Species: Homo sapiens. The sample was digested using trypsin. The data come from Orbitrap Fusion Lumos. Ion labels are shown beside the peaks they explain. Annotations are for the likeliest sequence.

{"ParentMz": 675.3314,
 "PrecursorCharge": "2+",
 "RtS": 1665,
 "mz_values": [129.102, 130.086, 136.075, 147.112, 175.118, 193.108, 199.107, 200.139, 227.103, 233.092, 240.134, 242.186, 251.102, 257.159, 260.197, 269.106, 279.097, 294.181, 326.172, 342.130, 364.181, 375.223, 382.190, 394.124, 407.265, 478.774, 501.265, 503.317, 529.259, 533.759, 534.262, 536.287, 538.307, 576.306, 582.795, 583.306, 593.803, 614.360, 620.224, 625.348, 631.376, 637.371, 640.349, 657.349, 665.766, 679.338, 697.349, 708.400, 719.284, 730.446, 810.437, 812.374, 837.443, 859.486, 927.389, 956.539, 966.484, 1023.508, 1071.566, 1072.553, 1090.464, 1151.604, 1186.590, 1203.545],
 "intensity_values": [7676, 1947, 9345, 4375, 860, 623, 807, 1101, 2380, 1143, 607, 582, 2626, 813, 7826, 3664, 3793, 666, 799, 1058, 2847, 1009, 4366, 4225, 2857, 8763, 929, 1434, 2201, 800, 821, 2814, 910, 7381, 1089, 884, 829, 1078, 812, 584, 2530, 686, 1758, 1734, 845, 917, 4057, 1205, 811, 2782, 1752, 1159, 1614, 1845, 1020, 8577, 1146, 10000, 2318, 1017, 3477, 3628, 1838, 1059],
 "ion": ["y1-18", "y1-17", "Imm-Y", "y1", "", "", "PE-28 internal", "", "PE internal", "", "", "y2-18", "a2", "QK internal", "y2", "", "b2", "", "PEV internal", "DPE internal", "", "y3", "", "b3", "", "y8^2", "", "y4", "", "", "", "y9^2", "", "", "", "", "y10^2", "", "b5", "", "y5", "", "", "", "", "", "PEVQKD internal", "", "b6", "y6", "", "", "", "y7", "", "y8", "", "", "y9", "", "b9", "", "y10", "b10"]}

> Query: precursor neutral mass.
The value is 1348.648 Da, the product of (m/z − 1.00728) and 2.

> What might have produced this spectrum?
{"YDDPEVQKDIK": 0.99}

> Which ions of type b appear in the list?
b2, b3, b5, b6, b9 and b10.

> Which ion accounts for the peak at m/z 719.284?
The peak at m/z 719.284 belongs to b6, i.e. the first 6 residues (YDDPEV), charge 1+.

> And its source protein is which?
Stress-70 protein, mitochondrial (HSPA9, P38646), residues 128 to 138.